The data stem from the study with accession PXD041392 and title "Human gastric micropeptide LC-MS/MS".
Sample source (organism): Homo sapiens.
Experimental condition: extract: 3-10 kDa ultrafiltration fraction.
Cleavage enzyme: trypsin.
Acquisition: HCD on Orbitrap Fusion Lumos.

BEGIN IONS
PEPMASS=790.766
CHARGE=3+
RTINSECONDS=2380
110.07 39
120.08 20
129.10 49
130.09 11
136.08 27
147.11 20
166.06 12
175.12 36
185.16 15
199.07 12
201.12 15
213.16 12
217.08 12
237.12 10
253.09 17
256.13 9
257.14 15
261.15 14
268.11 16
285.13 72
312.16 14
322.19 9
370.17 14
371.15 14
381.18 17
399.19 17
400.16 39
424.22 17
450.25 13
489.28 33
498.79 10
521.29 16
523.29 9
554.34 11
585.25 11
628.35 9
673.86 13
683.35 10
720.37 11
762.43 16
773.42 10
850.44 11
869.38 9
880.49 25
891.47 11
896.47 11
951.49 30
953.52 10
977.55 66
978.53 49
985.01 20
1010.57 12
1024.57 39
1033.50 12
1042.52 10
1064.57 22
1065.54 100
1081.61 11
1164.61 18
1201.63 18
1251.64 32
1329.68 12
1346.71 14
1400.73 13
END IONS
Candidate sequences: {"KPEELKDLAPGTNPPFLVYNK": "fairly confident"}
PTMs: none
Calculated monoisotopic mass: 2369.2631 Da
Intensity explained: 31%
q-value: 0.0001
Protein: Chloride intracellular channel protein 2 (CLIC2, O15247)
Location: 57-77
Species: Homo sapiens
Measured neutral mass: 2369.276 Da
Annotated peaks: 120.08 (immonium F); 129.10 (y1-18); 130.09 (y1-17); 136.08 (immonium Y); 147.11 (y1); 256.13 (internal PGT); 261.15 (y2); 370.17 (internal PGTN); 424.22 (y3); 489.28 (y8^2); 523.29 (y4); 554.34 (internal PPFLV); 673.86 (y12^2); 880.49 (y7); 977.55 (y8); 1024.57 (b9); 1329.68 (y12-17); 1346.71 (y12)
Further peaks fit a co-eluting peptide: FHDPDSAVVAQHLTNTVFVDR, 3+, precursor 790.06. Ions: 175.12 (y1); 285.13 (b2); 400.16 (b3); 850.44 (y7); 869.38 (b8); 951.49 (y8); 1064.57 (y9); 1201.63 (y10); 1400.73 (y12)